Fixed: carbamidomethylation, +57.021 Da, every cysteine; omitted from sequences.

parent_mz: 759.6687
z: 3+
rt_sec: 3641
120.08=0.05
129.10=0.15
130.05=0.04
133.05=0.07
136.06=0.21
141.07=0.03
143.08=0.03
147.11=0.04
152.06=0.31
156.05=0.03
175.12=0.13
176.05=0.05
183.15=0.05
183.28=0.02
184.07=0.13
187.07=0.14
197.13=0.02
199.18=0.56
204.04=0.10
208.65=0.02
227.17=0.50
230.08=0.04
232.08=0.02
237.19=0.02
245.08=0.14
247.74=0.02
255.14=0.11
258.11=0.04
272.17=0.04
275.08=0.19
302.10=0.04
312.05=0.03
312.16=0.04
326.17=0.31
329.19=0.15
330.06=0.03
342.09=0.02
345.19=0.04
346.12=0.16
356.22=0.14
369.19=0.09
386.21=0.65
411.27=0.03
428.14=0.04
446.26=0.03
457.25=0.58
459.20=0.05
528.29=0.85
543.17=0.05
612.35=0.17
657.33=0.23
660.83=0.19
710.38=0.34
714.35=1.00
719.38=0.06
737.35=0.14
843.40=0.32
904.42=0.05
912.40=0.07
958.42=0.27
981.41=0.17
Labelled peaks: 143.08 is int(AA); 175.12 is y1; 187.07 is int(EG); 199.18 is a2; 227.17 is b2; 230.08 is int(GGD); 245.08 is int(DE); 255.14 is y2-17; 258.11 is int(GEA); 272.17 is y2; 302.10 is int(GDE); 312.16 is y3-17; 326.17 is int(PLD); 329.19 is y3; 356.22 is b3; 369.19 is y4-17; 386.21 is y4; 457.25 is y5; 528.29 is y6; 657.33 is y7; 714.35 is y8; 843.40 is y9; 912.40 is y19-98^2+; 958.42 is y10
Candidate: LLEPLDLS(+79.97)GGDEDEGEAAGGPR, very high, 99%
Intensity explained: 67% | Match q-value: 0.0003

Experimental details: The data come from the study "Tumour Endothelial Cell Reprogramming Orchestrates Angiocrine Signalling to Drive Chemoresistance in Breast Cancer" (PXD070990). Species sampled: Mus musculus. Sample details: strain: MMTV-PyMT tumour-derived cancer cells; material: cultured tumour epithelial cells; time: 2 days; extract: phosphopeptides (TiO2 enrichment). Cleavage enzyme: trypsin. Instrument = Q Exactive.